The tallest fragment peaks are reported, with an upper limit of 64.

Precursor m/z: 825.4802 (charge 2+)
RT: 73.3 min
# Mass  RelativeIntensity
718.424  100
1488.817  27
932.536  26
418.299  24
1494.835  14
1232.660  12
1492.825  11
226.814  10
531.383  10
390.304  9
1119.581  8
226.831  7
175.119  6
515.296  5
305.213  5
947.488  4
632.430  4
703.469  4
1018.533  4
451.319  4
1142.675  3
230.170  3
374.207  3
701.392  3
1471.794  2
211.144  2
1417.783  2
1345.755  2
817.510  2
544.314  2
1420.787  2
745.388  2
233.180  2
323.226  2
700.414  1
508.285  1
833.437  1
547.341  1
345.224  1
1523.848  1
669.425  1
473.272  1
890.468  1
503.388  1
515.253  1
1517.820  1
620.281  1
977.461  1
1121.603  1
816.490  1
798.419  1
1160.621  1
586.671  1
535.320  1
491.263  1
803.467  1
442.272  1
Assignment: (+304.21)-IITAGGDPLYVAR - very high
Mods: a TMTpro tag on the N-terminus | Chemical formula: C69[13C]7H125N17[15N]2O21 | Theoretical neutral mass: 1648.9473 Da | Error: -0.9 ppm | Explained intensity: 68% | Backbone bonds with an ion: 10 of 12 | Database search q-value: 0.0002 | Neutral mass: 1648.946 Da | Residues the ladder does not order: P8-L9, V11-A12
Annotated peaks: 175.119 [y1], 345.224 [y3], 508.285 [y4], 718.424 [y6], 890.468 [y8], 947.488 [y9], 1018.533 [y10], 1119.581 [y11], 1232.660 [y12], 418.299 [b1], 531.383 [b2], 632.430 [b3], 703.469 [b4], 817.510 [b6], 932.536 [b7], 1142.675 [b9], 491.263 [y4-NH3], 701.392 [y6-NH3], 390.304 [a1], 503.388 [a2], 211.144 [internal PL], 374.207 [internal PLY], 473.272 [internal PLYV], 544.314 [internal PLYVA], 305.213 [tag ion]

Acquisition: The enzyme used for digestion was trypsin. Data acquired on Orbitrap Fusion Lumos.